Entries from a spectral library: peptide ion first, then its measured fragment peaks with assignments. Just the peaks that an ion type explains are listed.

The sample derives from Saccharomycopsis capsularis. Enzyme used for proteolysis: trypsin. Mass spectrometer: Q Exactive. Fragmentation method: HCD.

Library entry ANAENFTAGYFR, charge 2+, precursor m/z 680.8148
- 101.071: 16 internal AG-CO
- 102.055: 6 imm(E)
- 120.080: 37 imm(F)
- 129.065: 6 internal AG
- 136.075: 19 imm(Y)
- 155.081: 5 internal TA-H2O
- 158.092: 14 a2
- 169.060: 31 b2-NH3
- 173.091: 7 internal TA
- 175.118: 27 y1
- 186.086: 100 b2
- 201.086: 13 internal AE
- 221.127: 5 internal FT-CO
- 226.081: 4 internal EN-H2O
- 234.122: 5 internal NF-CO
- 239.114: 4 b3-H2O
- 240.097: 12 b3-NH3
- 244.092: 6 internal EN
- 249.122: 5 internal FT
- 257.123: 38 b3
- 262.118: 5 internal NF
- 305.159: 11 y2-NH3
- 315.128: 13 internal NAE
- 322.186: 14 y2
- 345.153: 5 internal NFT-H2O
- 363.164: 8 internal NFT
- 369.138: 5 b4-NH3
- 483.179: 8 b5-NH3
- 485.249: 4 y3
- 542.269: 33 y4
- 613.306: 39 y5
- 714.354: 64 y6
- 861.420: 30 y7
- 958.429: 4 y8-NH3
- 975.464: 48 y8
- 1086.492: 5 y9-H2O
- 1104.510: 17 y9
- 1175.538: 11 y10
Confidence: 99%